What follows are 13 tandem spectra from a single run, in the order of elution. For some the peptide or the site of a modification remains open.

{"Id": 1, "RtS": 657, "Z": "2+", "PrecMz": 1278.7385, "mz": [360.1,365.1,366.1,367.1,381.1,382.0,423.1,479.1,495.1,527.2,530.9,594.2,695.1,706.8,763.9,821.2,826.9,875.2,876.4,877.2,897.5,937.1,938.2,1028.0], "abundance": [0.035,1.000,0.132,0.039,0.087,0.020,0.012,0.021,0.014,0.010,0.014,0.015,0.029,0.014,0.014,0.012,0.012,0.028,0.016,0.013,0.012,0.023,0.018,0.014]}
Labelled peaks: nothing assigned
Proposed sequence: no reliable match

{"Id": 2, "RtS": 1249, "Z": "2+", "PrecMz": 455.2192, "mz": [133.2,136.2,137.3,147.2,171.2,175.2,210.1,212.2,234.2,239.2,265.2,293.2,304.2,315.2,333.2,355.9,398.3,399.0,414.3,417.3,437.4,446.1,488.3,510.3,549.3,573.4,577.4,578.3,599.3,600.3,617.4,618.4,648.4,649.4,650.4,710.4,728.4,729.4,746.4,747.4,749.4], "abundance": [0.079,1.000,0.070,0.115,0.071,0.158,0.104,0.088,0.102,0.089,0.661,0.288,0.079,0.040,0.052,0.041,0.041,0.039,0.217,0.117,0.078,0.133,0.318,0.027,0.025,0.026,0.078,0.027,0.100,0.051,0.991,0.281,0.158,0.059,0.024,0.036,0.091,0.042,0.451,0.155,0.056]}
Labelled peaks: 175.2 y1 | 265.2 a2 | 293.2 b2 | 304.2 y2 | 417.3 y3 | 446.1 p-H2O++ | 488.3 y4 | 599.3 y5-H2O | 617.4 y5 | 618.4 y5 isotope | 728.4 y6-H2O | 746.4 y6 | 747.4 y6 isotope
Proposed sequence: YEEALER
Assignment confidence: near certain, 98%

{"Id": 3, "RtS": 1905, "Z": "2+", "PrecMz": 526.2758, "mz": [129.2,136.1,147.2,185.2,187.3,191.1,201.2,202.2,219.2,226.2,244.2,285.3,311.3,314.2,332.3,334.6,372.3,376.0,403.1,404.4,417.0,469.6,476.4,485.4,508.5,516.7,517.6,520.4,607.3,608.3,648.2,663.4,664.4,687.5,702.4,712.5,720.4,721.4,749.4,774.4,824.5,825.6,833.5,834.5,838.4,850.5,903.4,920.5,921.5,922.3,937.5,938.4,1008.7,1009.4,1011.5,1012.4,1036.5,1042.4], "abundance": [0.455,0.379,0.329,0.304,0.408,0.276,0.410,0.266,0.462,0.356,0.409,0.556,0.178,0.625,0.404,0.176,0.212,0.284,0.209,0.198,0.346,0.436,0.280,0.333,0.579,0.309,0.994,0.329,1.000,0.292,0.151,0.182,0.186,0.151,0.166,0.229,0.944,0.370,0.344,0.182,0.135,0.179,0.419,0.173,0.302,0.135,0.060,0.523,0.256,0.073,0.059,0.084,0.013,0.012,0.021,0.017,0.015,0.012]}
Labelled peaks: 129.2 y1-H2O | 147.2 y1 | 191.1 a2 | 201.2 b2-H2O or y5-H2O++ | 219.2 b2 | 314.2 b3-H2O | 332.3 b3 | 517.6 p-H2O++ | 520.4 y6 | 607.3 y7 | 608.3 y7 isotope | 702.4 y8-H2O | 720.4 y8 | 721.4 y8 isotope | 833.5 y9 | 834.5 y9 isotope | 903.4 y10-NH3 | 920.5 y10 | 921.5 y10 isotope
Proposed sequence: MSILSTAGSGK
Assignment confidence: very likely, 90%

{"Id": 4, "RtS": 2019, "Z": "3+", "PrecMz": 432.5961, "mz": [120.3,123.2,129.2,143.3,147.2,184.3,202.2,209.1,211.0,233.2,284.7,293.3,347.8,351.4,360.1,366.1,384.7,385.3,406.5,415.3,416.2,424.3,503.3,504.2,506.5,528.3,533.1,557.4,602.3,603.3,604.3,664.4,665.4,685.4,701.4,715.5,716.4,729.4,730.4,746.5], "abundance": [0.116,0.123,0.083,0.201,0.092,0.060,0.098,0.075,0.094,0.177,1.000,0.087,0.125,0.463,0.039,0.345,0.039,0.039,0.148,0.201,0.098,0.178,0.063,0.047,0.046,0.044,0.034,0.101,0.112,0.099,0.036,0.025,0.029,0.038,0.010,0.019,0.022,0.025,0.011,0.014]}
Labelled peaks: nothing assigned
Proposed sequence: unidentified

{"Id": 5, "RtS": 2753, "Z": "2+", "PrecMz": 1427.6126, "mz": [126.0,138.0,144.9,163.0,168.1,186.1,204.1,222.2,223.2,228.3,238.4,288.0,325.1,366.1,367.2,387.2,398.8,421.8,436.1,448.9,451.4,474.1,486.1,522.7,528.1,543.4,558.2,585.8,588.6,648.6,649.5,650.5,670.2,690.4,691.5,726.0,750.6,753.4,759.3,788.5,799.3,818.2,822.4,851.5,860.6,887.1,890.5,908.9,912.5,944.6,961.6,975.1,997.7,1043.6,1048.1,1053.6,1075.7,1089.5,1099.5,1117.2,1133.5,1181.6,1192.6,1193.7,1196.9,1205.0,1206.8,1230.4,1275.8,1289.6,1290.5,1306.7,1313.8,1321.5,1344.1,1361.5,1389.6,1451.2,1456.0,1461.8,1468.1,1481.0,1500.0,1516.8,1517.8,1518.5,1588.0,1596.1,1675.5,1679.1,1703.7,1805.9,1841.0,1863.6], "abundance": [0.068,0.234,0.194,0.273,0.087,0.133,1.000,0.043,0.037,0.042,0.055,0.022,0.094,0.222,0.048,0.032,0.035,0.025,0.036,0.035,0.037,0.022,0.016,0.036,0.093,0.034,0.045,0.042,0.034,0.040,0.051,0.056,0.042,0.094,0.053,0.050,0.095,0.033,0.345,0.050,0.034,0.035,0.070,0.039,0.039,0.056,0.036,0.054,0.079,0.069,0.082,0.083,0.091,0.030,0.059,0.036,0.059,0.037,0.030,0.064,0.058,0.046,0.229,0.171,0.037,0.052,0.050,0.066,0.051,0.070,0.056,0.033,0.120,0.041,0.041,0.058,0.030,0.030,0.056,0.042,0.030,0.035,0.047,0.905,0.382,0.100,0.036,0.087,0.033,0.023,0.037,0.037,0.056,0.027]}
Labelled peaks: nothing assigned
Proposed sequence: no reliable match

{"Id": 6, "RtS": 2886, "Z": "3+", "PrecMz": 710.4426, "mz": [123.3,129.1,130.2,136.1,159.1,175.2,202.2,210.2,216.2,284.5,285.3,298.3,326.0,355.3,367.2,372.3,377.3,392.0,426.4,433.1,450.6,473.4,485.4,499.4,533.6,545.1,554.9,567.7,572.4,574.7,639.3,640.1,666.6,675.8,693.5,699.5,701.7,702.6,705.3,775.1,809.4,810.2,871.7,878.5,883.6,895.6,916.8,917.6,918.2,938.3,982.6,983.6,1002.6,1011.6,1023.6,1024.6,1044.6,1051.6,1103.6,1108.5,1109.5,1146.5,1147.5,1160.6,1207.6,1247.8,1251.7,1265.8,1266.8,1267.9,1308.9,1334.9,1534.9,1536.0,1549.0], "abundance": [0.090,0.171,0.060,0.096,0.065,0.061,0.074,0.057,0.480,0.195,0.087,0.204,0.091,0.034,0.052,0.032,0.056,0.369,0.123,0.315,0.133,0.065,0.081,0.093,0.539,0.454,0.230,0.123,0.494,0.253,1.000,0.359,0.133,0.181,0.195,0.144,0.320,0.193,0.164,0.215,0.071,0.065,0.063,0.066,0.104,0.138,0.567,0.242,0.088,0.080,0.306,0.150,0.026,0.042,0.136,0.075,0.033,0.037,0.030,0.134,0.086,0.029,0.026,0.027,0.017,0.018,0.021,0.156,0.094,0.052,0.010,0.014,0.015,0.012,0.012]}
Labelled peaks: nothing assigned
Proposed sequence: no peptide assigned

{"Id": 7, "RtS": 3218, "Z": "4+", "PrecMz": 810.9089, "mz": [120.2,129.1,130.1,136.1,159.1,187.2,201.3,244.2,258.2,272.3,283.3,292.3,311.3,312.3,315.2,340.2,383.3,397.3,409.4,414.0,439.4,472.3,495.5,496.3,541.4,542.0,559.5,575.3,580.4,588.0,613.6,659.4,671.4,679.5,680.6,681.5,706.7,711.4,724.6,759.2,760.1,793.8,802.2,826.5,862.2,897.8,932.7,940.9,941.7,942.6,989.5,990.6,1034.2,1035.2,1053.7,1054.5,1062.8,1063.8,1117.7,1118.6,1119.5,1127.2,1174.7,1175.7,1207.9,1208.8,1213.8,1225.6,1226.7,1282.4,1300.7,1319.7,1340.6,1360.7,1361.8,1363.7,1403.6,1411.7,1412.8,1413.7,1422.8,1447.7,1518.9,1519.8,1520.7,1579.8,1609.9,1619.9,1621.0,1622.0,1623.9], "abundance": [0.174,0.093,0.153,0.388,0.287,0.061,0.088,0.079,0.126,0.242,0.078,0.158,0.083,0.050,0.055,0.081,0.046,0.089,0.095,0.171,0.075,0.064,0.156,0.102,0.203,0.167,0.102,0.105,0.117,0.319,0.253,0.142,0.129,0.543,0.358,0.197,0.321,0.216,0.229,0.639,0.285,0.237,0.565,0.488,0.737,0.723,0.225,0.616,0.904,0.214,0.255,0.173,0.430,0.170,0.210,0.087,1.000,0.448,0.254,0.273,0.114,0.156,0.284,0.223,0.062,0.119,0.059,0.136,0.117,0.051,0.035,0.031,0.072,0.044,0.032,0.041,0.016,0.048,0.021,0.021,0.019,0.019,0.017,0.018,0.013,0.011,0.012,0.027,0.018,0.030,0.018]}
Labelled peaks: 120.2 immonium F | 129.1 y1-H2O | 130.1 y1-NH3 or b2++ | 136.1 immonium Y | 340.2 b6++ | 679.5 b6 | 897.8 y16++ | 940.9 y17++ | 1118.6 y20++ or b10 | 1174.7 b21++ | 1360.7 b12 | 1361.8 b12 isotope | 1447.7 b13
Proposed sequence: EEDGFTLVNLNQSQVSFARDPYILASQAK
Assignment confidence: very likely, 90%

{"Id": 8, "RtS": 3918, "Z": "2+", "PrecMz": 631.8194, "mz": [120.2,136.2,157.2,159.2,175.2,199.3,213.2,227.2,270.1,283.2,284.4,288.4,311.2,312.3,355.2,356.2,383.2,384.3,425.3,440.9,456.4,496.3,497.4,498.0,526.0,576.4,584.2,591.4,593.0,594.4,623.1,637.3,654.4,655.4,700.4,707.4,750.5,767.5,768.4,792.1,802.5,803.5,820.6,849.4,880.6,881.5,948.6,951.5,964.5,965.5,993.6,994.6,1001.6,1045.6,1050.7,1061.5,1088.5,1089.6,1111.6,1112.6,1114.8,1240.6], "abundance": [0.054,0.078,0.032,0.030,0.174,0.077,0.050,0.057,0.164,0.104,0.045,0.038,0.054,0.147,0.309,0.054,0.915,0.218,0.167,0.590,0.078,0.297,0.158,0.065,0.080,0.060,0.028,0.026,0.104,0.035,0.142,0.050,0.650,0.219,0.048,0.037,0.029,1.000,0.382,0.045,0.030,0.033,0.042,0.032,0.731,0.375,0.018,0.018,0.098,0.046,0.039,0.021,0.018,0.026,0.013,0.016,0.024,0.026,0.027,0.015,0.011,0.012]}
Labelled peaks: nothing assigned
Proposed sequence: none found

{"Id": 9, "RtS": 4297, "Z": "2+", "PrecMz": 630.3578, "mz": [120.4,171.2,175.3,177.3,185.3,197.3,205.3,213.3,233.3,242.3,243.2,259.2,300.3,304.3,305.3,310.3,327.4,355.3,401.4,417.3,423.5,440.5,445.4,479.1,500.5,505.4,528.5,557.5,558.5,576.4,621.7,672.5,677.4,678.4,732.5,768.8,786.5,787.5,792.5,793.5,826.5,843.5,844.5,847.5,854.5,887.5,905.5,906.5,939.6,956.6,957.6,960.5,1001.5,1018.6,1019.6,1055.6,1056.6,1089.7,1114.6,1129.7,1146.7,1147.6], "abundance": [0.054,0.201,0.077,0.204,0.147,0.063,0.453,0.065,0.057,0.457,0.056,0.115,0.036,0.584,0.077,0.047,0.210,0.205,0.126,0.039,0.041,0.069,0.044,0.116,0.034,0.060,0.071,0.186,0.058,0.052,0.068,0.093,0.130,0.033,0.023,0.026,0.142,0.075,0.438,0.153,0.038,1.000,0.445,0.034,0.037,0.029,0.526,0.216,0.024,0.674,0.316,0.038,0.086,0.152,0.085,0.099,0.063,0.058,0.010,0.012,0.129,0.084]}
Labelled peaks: 175.3 y1 | 177.3 a2 | 205.3 b2 | 304.3 b3 | 401.4 y3 | 417.3 b4 | 479.1 y9++ | 500.5 y4 | 528.5 y10++ | 557.5 y5 | 558.5 y5 isotope | 621.7 p-H2O++ | 672.5 y6 | 732.5 a8 | 786.5 y7 | 787.5 y7 isotope | 826.5 y8-NH3 | 843.5 y8 | 844.5 y8 isotope | 939.6 y9-NH3 | 956.6 y9 | 957.6 y9 isotope | 1055.6 y10 | 1056.6 y10 isotope
Proposed sequence: GFVLGNDGVLLR
Assignment confidence: near certain, 98%

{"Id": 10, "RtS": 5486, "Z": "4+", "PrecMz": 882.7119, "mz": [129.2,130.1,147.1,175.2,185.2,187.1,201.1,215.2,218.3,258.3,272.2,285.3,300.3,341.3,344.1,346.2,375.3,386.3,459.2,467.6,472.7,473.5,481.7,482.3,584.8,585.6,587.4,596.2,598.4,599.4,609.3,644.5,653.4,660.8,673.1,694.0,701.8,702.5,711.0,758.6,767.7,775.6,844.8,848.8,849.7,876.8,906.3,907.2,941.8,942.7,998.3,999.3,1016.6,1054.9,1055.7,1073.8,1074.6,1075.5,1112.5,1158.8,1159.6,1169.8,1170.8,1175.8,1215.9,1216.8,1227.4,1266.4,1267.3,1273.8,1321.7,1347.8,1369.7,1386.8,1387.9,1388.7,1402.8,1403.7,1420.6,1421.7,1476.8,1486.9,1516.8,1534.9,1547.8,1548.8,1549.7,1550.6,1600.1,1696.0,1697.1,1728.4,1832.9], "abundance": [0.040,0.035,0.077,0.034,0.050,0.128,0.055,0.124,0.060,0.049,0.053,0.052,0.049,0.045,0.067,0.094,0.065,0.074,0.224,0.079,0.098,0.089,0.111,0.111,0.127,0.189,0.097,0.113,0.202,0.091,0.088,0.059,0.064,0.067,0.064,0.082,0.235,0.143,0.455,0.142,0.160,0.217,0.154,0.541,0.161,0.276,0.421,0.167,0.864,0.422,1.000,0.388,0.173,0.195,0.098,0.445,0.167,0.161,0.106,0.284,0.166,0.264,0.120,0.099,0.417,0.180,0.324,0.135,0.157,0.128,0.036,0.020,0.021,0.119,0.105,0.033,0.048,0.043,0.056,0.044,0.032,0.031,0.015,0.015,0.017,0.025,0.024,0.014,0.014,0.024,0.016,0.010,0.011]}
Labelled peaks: 129.2 y1-H2O | 147.1 y1 | 375.3 y3 | 481.7 b9++ | 596.2 b11++ | 653.4 b12++ | 694.0 y12++ | 711.0 b13++ | 767.7 b14++ | 848.8 y15++ | 906.3 y16++ | 941.8 y17++ | 998.3 y18++ | 1054.9 y19++ | 1112.5 y20++ | 1158.8 y10 | 1159.6 y10 isotope | 1169.8 y21++ | 1227.4 y22++ | 1273.8 y11 | 1369.7 y12-NH3 | 1386.8 y12 | 1387.9 y12 isotope | 1420.6 b13 | 1421.7 b13 isotope | 1696.0 y15 | 1697.1 y15 isotope | 1832.9 b17
Proposed sequence: QEVHTNGPVLDDDILADPLVIDAIENEKVVEK
Assignment confidence: toss-up, 50%
Other possibilities: QEVHTNGPVLDDDIIADPLVIDAIENEKVVEK (toss-up, 50%)
These differ only by I and L, which have the same mass.

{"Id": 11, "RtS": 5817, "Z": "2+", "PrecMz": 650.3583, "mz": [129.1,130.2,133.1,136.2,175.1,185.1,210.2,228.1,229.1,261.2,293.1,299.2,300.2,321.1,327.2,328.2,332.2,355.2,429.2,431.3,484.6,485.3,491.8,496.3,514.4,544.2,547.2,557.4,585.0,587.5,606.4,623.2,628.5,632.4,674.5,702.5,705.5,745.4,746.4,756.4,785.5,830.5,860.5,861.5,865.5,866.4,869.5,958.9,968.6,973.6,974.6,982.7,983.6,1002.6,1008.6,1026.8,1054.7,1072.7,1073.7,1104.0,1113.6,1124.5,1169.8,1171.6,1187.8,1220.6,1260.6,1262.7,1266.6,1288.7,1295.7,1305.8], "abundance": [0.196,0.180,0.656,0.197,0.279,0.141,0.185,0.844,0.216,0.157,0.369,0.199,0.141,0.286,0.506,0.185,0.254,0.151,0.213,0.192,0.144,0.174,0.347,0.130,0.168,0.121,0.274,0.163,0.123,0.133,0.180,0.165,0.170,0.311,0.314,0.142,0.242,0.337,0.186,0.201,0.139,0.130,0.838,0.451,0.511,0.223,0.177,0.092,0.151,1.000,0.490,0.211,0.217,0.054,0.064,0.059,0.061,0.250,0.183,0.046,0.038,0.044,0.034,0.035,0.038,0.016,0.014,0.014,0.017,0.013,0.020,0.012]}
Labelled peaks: nothing assigned
Proposed sequence: no peptide assigned

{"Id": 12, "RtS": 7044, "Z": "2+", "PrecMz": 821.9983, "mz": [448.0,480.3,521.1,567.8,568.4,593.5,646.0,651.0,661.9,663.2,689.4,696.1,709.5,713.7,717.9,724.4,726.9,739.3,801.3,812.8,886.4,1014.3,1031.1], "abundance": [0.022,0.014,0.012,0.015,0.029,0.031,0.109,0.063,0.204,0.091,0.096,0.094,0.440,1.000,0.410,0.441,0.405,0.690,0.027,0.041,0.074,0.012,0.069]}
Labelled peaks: nothing assigned
Proposed sequence: no reliable match

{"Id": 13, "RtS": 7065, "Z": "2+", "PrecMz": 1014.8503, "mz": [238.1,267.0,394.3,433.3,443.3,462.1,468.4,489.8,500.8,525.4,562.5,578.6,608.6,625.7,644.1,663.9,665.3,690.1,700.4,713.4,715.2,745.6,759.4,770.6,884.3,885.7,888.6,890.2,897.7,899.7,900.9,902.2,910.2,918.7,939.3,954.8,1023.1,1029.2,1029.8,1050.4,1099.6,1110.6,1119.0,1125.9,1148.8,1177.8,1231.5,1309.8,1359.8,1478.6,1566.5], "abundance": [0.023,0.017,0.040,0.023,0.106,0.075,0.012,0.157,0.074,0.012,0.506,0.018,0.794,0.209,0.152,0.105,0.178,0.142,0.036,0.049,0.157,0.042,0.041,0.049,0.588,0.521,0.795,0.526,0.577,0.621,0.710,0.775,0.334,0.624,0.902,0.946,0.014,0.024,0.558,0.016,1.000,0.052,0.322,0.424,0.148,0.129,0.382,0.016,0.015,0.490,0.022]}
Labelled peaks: nothing assigned
Proposed sequence: not identified

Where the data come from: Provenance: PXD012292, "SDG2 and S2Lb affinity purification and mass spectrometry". Species: Arabidopsis thaliana. Protease used: trypsin. Source instrument: Orbitrap Fusion. Fragments were measured at unit resolution, so match them within 0.5 m/z.